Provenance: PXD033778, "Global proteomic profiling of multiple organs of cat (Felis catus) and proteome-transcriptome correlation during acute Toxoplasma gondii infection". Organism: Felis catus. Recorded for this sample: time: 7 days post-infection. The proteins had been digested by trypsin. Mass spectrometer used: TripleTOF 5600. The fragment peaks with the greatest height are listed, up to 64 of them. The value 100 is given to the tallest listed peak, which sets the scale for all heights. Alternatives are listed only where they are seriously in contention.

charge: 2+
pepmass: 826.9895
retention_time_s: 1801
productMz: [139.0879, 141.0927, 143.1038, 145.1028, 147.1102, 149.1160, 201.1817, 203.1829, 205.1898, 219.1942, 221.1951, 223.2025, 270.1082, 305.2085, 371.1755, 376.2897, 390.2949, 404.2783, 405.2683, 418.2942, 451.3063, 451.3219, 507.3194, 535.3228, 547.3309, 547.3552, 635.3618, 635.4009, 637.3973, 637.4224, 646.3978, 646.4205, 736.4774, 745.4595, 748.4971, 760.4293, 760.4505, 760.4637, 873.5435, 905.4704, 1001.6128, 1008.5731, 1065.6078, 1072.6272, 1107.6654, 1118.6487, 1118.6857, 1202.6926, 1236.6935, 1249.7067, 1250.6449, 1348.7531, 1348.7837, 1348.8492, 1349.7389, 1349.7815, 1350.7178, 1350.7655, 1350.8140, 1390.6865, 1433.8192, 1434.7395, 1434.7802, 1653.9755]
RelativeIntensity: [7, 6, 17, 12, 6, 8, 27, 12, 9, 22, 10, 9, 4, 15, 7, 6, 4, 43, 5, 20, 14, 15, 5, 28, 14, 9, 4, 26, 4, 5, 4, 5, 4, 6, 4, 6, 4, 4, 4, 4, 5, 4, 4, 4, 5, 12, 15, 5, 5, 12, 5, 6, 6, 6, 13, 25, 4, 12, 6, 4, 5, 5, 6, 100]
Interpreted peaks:
451.3219: y1
635.4009: y3
748.4971: y4
1118.6487: y7
1249.7067: y8
404.2783: b1
535.3228: b2
745.4595: b4
376.2897: a1
507.3194: a2
371.1755: int. PIC(+57.02)
Match: (+304.21)-VMPIC(+57.02)LPSK(+304.21), 99%
PTMs: an iTRAQ 8-plex tag on the N-terminus, carbamidomethylation on C5 and an iTRAQ 8-plex tag on K9
Molecular formula: C60[13C]14H129N17[15N]2O18S2
Precursor mass error: +1.8 ppm
Intensity explained: 24%
Bonds covered: 6 of 8
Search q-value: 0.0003
Protein match: Haptoglobin (E3UTY9)
Location: 203-211
Observed mass: 1651.964 Da